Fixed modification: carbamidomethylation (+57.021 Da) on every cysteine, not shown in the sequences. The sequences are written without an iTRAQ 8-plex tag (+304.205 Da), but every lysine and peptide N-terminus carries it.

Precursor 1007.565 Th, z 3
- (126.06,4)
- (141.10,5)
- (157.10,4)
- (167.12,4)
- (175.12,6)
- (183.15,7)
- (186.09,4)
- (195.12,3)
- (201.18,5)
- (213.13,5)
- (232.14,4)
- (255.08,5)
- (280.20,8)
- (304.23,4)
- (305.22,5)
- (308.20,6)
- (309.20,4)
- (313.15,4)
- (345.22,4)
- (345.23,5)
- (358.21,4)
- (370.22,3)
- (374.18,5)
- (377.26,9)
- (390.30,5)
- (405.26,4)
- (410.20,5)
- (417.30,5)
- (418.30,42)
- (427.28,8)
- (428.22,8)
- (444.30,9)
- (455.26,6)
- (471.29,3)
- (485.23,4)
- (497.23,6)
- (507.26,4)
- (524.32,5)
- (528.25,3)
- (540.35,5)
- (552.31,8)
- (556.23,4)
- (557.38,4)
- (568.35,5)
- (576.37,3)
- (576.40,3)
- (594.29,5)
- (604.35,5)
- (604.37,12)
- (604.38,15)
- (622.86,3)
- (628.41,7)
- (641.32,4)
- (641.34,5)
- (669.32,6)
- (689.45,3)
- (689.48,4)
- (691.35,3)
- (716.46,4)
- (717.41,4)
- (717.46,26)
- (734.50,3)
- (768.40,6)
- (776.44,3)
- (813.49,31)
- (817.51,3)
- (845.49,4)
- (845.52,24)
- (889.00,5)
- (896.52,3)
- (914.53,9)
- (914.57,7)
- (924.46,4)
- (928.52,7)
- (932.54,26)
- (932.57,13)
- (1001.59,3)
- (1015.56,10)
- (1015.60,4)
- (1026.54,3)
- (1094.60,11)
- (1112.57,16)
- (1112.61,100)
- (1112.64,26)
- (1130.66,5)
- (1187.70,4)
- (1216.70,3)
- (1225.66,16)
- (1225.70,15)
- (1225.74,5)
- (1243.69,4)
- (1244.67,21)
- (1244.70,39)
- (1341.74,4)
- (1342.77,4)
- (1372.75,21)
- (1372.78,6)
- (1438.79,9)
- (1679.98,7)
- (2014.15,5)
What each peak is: [(175.12, "y1"), (232.14, "y2"), (313.15, "int(QSP)"), (345.22, "y3"), (390.30, "a1"), (418.30, "b1"), (444.30, "y4"), (540.35, "y5-NH3"), (552.31, "int(PPPIF)"), (557.38, "y5"), (604.35, "y12-H2O 2+"), (604.38, "b2"), (628.41, "y6"), (689.48, "a3"), (717.46, "b3"), (813.49, "y8"), (845.52, "b4"), (889.00, "y17 2+"), (914.53, "b5-H2O"), (928.52, "y9"), (932.54, "b5"), (1015.56, "y10"), (1094.60, "y11-H2O"), (1112.61, "y11"), (1112.64, "b7-H2O"), (1130.66, "b7"), (1216.70, "a9"), (1225.70, "y12"), (1244.70, "b9"), (1341.74, "b10"), (1372.75, "y13"), (1438.79, "b11"), (1679.98, "y16")]
Peptide: LWLQSPTGGPPPIFLPSDGQALVLGR
Reliability: almost certain
Modified residues: only the fixed ones
Formula: C134[13C]7H222N35[15N]O37
Calculated mass: 3019.6802 Da
Backbone bonds with an ion: 21 of 25
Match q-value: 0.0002
Source protein: Bifunctional polynucleotide phosphatase/kinase (Pnkp, Q9JLV6)
Residues: 10-35
Organism: Mus musculus

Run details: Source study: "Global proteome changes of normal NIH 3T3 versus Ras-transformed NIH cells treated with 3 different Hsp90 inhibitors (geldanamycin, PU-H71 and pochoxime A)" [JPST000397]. The biological source of the sample is Mus musculus. Sample details: material: cultured fibroblast cells; time: 24 h treatment; medium: DMEM with 10% fetal bovine serum; mixed in run: normal NIH-3T3 and Ras-transformed NIH-3T3 cells treated with vehicle (DMSO), geldanamycin, PU-H71 or pochoxime A. Digestion protease: trypsin. Instrument for these spectra: TripleTOF 5600.